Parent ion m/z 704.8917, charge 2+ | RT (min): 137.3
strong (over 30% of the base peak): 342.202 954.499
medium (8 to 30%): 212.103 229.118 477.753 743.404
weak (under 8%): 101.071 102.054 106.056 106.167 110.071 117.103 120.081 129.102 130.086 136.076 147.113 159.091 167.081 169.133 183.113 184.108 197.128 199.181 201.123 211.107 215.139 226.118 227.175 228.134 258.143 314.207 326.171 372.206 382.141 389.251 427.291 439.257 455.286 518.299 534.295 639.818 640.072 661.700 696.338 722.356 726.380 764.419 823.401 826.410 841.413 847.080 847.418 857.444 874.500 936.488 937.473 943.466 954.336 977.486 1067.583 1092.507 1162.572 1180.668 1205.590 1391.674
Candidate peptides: {"IDIIPNPQERTL": "99%"}
Mods: none | Explained intensity: 78% | Bonds covered: 6 of 11 | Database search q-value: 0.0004 | Measured neutral mass: 1407.769 Da | Cleavage: one end was not made by the enzyme
Ions assigned: 954.499 y8 | 342.202 b3 | 743.404 y6 | 229.118 b2 | 477.753 y8^2 | 212.103 PN internal | 1067.583 y9 | 314.207 a3 | 857.444 y7 | 199.181 II-28 internal | 427.291 a4 | 372.206 y6^2 | 201.123 a2 | 534.295 y9^2 | 455.286 b4 | 389.251 y3 | 937.473 y8-17 | 1180.668 y10 | 215.139 y2-18 | 726.380 y6-17 | 184.108 PN-28 internal | 722.356 PNPQER internal | 101.071 immonium Q | 227.175 II internal | 936.488 y8-18 | 211.107 b2-18 | 102.054 immonium E | 226.118 PQ internal | 439.257 DIIP internal

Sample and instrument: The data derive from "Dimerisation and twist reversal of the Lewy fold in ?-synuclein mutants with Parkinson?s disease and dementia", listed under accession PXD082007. The sample derives from Homo sapiens. Digested with trypsin. Tandem mass spectra were obtained by HCD.